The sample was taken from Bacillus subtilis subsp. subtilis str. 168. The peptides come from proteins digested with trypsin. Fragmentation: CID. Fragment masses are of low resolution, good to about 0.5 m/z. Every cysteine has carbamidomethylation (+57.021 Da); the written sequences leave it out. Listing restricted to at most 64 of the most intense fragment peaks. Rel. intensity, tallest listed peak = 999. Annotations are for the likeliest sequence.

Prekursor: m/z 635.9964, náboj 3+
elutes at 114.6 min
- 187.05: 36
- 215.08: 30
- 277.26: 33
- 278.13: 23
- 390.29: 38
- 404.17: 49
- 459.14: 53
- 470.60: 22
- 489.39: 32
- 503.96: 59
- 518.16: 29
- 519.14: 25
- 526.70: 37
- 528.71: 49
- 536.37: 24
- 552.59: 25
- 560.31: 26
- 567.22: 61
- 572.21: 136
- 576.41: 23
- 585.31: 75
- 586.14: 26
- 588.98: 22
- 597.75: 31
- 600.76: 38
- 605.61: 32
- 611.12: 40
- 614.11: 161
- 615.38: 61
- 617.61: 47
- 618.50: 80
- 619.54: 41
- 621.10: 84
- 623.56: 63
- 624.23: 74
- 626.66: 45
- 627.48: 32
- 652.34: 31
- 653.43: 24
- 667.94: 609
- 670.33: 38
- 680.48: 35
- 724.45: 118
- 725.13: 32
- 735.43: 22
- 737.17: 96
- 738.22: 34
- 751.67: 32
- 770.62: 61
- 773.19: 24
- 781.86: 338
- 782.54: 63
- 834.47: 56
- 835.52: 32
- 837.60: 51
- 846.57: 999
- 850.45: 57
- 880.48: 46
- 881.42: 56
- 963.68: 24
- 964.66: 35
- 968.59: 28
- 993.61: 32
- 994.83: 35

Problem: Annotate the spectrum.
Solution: 404.17 = y3 +PCK | 567.22 = y4 +Y | 737.17 = y6 +GL | 850.45 = y7 +L | 560.31 = y9 2+ +LR | 667.94 = y12 2+ +GGT | 724.45 = y13 2+ +L | 781.86 = y14 2+ +D | 846.57 = y15 2+ +E | 215.08 = b2 +DV | 459.14 = b4 +ED | 572.21 = b5 +L | 528.71 = b10 2+ | 585.31 = b11 2+ +L | 614.11 = b12 2+ +G | 670.33 = b13 2+ +L | 880.48 = b16 2+ +YPC | 187.05 = a2 | 738.22 = y6 iso1

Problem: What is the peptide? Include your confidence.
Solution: DVEDLGGTLRLGLYPCK
Certainty: 99%
Other contenders: none

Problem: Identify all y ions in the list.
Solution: y3, y4, y6, y7, y9, y12, y13, y14 and y15.

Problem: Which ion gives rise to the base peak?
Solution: That peak, m/z 846.57, is y15 2+: the last 15 residues (EDLGGTLRLGLYPCK), charge 2+.

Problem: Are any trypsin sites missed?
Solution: 1 in total, after R10.

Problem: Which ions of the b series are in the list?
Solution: b2, b4, b5, b10, b11, b12, b13 and b16.